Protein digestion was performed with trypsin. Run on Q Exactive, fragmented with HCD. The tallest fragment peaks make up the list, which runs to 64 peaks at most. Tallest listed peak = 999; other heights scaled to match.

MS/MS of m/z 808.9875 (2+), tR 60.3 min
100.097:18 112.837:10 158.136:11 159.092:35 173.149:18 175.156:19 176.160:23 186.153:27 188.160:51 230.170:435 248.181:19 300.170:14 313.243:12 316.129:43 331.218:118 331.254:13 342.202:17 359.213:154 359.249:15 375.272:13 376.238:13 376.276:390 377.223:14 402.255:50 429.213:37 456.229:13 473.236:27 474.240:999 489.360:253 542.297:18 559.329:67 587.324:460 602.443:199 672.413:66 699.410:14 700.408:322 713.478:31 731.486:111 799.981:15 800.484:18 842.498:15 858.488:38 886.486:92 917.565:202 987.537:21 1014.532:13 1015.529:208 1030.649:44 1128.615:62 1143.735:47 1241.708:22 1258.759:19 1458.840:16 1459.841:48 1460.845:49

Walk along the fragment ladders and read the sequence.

With m/z 808.9875 and charge 2+, the precursor has a neutral mass of 1615.960 Da.

y ions read from the C-terminal end; the starting point is water plus a proton (19.018):
y1 376.276: +357.258 = K(+229.16)
y2 489.360: +113.084 = L/I
y3 602.443: +113.083 = L/I
y4 731.486: +129.043 = E
y5 917.565: +186.079 = W
y6 1030.649: +113.084 = L/I
y7 1143.735: +113.086 = L/I
y8 1258.759: +115.024 = D
From the last y ion up to MH+: 358.21 = E with the terminal +229.16

For the b series, read from the N-terminus and start from a proton (1.007):
b1 359.213: +358.206 = E with the terminal +229.16
b2 474.240: +115.027 = D
b3 587.324: +113.084 = L/I
b4 700.408: +113.084 = L/I
b5 886.486: +186.078 = W
b6 1015.529: +129.043 = E
b7 1128.615: +113.086 = L/I
b8 1241.708: +113.093 = L/I
How far from the last b ion to MH+ minus water? 357.25 = K(+229.16)

The peptide matched here is [TMT6plex]-EDLIWEILK[TMT6plex]; its mass is calculated as 1615.959 Da. The steps do not tell L from I, so the letters chosen there are not shown by the ladders.

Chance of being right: 99%
Peak identities:
| m/z | ion |
|---|---|
| 159.092 | imm. W |
| 230.170 | cleaved tag |
| 300.170 | internal IW |
| 316.129 | internal WE |
| 331.218 | a1 |
| 342.202 | internal DLI |
| 359.213 | b1 |
| 359.249 | y1-NH3 |
| 376.276 | y1 |
| 429.213 | internal IWE |
| 456.229 | b2-H2O |
| 474.240 | b2 |
| 489.360 | y2 |
| 542.297 | internal LIWE |
| 559.329 | a3 |
| 587.324 | b3 |
| 602.443 | y3 |
| 672.413 | a4 |
| 700.408 | b4 |
| 713.478 | y4-H2O |
| 731.486 | y4 |
| 799.981 | precursor-H2O++ |
| 800.484 | precursor-H2O++ M+1 |
| 858.488 | a5 |
| 886.486 | b5 |
| 917.565 | y5 |
| 987.537 | a6 |
| 1015.529 | b6 |
| 1030.649 | y6 |
| 1128.615 | b7 |
| 1143.735 | y7 |
| 1241.708 | b8 |
| 1258.759 | y8 |